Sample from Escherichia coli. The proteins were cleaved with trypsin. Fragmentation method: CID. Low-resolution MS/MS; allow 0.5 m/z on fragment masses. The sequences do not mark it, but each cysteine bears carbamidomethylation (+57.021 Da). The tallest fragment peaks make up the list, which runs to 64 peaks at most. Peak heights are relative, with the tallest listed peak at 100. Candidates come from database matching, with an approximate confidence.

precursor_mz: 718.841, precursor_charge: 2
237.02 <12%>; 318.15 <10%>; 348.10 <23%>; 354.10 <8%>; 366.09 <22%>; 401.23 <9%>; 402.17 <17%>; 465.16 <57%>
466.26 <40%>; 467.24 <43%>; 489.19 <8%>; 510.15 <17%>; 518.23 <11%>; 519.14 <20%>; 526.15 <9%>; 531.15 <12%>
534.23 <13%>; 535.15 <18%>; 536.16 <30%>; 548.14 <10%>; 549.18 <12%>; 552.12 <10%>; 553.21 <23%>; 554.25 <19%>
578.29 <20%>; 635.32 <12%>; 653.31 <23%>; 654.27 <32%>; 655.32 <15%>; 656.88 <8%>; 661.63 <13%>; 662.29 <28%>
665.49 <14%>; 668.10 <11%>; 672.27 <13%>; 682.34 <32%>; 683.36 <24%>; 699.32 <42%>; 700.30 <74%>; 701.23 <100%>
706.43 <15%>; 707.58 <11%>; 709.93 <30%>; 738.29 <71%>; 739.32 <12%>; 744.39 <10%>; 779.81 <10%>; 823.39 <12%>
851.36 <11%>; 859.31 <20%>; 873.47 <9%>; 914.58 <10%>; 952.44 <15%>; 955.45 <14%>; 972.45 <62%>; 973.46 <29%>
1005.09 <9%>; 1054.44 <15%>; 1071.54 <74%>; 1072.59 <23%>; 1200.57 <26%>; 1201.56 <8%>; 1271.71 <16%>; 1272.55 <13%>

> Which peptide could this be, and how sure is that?
* VNVGDTLCIVEAM(ox) | firm, 99%

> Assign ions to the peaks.
237.02: y2, 348.10: y3-18, 366.09: y3, 465.16: y4, 467.24: b5-18, 578.29: y5, 682.34: b7-17, 699.32: b7, 709.93: precursor-18^2, 738.29: y6, 739.32: y6+i, 851.36: y7, 859.31: b8, 952.44: y8, 955.45: b9-17, 972.45: b9, 973.46: b9+i, 1054.44: b10-17, 1071.54: b10, 1072.59: b10+i, 1200.57: b11, 1201.56: b11+i, 1271.71: b12, 1272.55: b12+i

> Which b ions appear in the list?
b7, b8, b9, b10, b11 and b12.

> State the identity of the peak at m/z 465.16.
m/z 465.16 is assigned as y4, that is, the last 4 residues (VEAM), charge 1+.

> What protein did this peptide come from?
Biotin carboxyl carrier protein of acetyl-CoA carboxylase (accB, P0ABE0), residues 109 to 121.